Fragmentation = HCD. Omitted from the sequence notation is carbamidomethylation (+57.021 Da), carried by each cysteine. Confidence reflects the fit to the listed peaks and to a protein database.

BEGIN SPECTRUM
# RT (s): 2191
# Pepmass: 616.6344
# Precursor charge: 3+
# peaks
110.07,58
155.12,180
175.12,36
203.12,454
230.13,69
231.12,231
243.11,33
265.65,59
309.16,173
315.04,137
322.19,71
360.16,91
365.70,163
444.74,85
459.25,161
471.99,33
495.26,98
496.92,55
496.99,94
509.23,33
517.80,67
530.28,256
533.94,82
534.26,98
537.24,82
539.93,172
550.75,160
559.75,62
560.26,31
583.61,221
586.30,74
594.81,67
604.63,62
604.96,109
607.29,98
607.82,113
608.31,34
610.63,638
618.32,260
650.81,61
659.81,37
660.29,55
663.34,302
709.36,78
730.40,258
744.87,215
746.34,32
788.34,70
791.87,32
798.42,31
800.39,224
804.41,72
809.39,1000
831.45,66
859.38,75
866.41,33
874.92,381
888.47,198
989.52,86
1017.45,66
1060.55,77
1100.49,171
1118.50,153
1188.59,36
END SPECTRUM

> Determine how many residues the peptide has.
The peptide has 16 residues.

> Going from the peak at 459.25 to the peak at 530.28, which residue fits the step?
The distance between the peaks is 71.03, which fits the residue mass of alanine (A), 71.04.

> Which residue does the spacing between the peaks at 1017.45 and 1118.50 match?
The interval measures 101.05 and matches threonine (T), residue mass 101.05.

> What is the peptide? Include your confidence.
VMEYHQATGTLSAHFR - 99%

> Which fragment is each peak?
y14^2 at 809.39 | precursor-H2O^3 at 610.63 | a2 at 203.12 | y15^2 at 874.92 | y12^2 at 663.34 | y6 at 730.40 | y4 at 530.28 | b2 at 231.12 | y14-H2O^2 at 800.39 | y15^3 at 583.61 | y13^2 at 744.87 | y8 at 888.47 | y5^2 at 309.16 | y14^3 at 539.93 | b10-H2O at 1100.49 | y6^2 at 365.70 | y3 at 459.25 | b10-H2O^2 at 550.75 | b10 at 1118.50 | y9^2 at 495.26 | b11-H2O^2 at 607.29 | b3 at 360.16 | y9 at 989.52 | y8^2 at 444.74 | y10 at 1060.55 | b7 at 859.38 | y11-NH3^2 at 586.30 | y2 at 322.19 | b6 at 788.34 | y3^2 at 230.13 | y11^2 at 594.81 | y7 at 831.45 | b9 at 1017.45 | b10^2 at 559.75 | b12-H2O^2 at 650.81 | y4^2 at 265.65 | imm(H) at 110.07 | y13^3 at 496.92 | b5 at 660.29 | b12^2 at 659.81 | y1 at 175.12 | b9^2 at 509.23